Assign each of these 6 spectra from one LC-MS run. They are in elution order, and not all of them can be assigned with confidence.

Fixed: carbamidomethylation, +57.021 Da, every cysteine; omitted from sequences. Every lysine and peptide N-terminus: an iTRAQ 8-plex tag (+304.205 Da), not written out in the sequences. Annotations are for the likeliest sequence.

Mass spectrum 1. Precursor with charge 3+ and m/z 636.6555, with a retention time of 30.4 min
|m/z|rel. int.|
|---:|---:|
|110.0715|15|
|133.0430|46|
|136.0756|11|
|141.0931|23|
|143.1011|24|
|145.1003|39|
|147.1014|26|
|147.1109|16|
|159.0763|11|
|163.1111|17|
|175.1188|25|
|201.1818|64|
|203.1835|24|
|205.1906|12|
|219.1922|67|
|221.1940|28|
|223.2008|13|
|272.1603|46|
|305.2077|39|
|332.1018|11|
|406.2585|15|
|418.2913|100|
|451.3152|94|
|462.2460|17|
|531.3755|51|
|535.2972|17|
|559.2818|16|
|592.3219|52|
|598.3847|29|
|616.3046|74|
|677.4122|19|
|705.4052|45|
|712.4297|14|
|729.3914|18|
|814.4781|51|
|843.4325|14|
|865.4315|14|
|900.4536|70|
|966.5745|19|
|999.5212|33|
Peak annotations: 451.32 is y1; 598.38 is y2; 712.43 is y3; 406.26 is b1; 535.30 is b2; 592.32 is b3; 705.41 is b4; 865.43 is b5; 677.41 is a4; 332.10 is internal CGN; 133.04 is imm C(cam)
Candidates:
1. TEGLCGNCNFK [99%]
Theoretical neutral mass: 1906.9491 Da

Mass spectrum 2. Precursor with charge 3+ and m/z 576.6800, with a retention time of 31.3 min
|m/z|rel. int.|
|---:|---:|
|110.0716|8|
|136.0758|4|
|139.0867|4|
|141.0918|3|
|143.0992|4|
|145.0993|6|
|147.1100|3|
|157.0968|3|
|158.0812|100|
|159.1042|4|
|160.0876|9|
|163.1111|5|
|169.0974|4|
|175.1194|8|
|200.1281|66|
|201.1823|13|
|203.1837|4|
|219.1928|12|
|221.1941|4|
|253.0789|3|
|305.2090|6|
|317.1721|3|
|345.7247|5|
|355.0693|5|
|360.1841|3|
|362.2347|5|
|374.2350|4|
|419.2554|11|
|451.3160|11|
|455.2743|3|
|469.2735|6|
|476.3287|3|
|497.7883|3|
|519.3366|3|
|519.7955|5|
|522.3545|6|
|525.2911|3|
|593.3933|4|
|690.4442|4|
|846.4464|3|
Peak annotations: 451.32 is y1; 522.35 is y2; 593.39 is y3; 690.44 is y4; 345.72 is y4++; 469.27 is b5++; 519.80 is b6++; 525.29 is y7-H2O++
Candidates:
1. RLSFETPAAK [90%]
Theoretical neutral mass: 1727.0191 Da

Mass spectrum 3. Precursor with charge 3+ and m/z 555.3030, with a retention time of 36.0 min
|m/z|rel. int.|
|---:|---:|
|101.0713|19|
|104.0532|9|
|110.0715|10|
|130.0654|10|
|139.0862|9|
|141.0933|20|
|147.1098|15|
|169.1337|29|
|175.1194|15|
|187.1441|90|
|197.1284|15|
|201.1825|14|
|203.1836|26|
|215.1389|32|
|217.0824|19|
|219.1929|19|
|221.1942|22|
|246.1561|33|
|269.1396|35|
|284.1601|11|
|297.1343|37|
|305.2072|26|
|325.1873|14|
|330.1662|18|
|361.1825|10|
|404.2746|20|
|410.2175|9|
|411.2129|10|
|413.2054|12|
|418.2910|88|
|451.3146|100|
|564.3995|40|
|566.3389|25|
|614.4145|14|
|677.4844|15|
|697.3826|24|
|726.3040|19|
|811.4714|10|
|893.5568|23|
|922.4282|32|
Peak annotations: 175.12 is y1; 246.16 is y2; 361.18 is y3; 726.30 is y6; 922.43 is y8; 418.29 is b1; 614.41 is b3; 284.16 is internal PVS; 325.19 is internal PVQ; 101.07 is imm Q
Candidates:
1. IPVQPVSYDDAR [99%]
Theoretical neutral mass: 1662.8884 Da

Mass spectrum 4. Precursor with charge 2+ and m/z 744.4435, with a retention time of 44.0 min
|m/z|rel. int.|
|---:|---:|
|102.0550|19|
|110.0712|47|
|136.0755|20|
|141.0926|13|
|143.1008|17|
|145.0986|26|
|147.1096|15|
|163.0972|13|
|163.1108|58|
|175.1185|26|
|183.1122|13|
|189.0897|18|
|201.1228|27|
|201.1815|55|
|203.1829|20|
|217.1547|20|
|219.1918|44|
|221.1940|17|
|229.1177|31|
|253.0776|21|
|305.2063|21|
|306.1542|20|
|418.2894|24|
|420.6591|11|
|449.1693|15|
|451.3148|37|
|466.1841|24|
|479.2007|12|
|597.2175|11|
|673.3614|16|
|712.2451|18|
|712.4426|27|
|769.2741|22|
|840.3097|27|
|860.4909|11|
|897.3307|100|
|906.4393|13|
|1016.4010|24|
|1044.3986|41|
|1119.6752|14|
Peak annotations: 451.31 is y1; 860.49 is b5-CH4SO; 712.44 is p-CH4SO++
Candidates:
1. M(ox)MDLLLK [40%]
2. MM(ox)DLLLK [20%]
Too few site-determining ions to place the modification firmly.

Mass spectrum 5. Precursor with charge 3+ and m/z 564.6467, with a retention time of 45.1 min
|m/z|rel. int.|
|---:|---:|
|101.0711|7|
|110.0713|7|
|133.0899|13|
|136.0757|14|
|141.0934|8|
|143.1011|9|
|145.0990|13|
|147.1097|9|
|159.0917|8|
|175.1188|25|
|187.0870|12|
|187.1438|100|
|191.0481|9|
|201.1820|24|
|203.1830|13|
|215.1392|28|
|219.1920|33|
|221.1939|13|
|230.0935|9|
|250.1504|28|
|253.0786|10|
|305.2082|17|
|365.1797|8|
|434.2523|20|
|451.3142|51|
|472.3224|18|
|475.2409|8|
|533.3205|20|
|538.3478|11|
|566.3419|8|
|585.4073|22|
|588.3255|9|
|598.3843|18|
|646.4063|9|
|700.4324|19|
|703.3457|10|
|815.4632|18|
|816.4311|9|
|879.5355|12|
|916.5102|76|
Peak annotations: 175.12 is y1; 475.24 is y3; 588.33 is y4; 703.35 is y5; 816.43 is y6; 434.25 is b1; 533.32 is b2; 646.41 is b3; 110.07 is imm H; 136.08 is imm Y
Candidates:
1. EVLTELDIYHR [99%]
Theoretical neutral mass: 1690.9197 Da

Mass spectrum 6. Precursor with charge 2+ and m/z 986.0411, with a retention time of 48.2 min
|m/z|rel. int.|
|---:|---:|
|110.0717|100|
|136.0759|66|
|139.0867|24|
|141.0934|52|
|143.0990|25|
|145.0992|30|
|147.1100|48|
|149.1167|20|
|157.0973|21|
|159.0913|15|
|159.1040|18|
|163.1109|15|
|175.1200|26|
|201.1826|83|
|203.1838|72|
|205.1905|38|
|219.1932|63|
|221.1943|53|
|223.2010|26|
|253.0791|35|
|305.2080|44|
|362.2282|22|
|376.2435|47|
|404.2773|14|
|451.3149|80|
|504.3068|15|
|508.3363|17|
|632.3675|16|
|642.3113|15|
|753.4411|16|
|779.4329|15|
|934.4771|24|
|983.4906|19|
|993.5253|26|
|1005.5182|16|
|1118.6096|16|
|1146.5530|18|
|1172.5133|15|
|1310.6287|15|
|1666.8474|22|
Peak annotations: 451.31 is y1; 362.23 is b1; 934.48 is b6; 1005.52 is b7; 1118.61 is b8
Candidates:
1. GQSLEDALAMAEK [90%]
Theoretical neutral mass: 1970.0604 Da

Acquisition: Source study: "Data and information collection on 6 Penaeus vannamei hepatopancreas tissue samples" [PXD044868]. Sample: Penaeus vannamei. Recorded for this sample: material: hepatopancreas; treatment: white spot syndrome virus infection; time: 12 h post infection. Enzyme: trypsin. Spectrometer: Q Exactive HF.